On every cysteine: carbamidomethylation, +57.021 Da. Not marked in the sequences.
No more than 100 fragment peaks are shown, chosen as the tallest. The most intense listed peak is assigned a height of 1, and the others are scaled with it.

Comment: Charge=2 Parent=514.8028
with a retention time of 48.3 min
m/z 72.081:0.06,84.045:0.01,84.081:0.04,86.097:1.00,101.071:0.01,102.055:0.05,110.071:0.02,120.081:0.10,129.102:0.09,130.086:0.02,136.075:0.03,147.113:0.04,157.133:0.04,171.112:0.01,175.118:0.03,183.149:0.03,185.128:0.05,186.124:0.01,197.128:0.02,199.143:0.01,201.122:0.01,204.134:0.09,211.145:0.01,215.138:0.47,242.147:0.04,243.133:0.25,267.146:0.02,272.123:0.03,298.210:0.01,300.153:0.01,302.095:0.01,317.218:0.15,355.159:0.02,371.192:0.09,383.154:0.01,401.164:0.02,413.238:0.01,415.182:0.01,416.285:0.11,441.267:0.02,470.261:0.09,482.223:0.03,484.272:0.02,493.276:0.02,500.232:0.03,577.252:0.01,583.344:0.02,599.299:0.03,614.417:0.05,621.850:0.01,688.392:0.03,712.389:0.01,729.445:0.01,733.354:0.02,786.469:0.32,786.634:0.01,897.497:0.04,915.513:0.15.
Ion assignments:
y1 +K 147.113
y2 +G 204.134
y3 +L 317.218
y4 +V 416.285
y6 +VV 614.417
y7 +D 729.445
y8 +G 786.469
y9 +E 915.513
b2 +IE 243.133
b3 +G 300.153
b4 +D 415.182
b7 +VVV 712.389
y1-H2O 129.102
y1-NH3 130.086
y2-H2O 186.124
y9-H2O 897.497
a2 215.138
LG internal 171.112
VV internal 199.143
GDV internal 272.123
VVV internal 298.210
EGD internal 302.095
GDVV internal 371.192
EGDV internal 401.164
DVVV internal 413.238
Imm-V 72.081
Imm-E-H2O 84.045
Imm-K-NH3 84.081
Imm-L/I 86.097
Imm-E 102.055
Candidate peptides:
  IEGDVVVLGK - 0.99
Modified residues: none | Chemical formula: C46H81N11O15 | Monoisotopic mass: 1027.5914 Da | Precursor error: -0.3 ppm | Precursor neutral mass: 1027.591 Da | Order not fixed by the main ion series: none

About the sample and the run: The sample was sourced from Nasonia vitripennis. Proteolysis: trypsin. For these measurements the instrument was Q Exactive HF.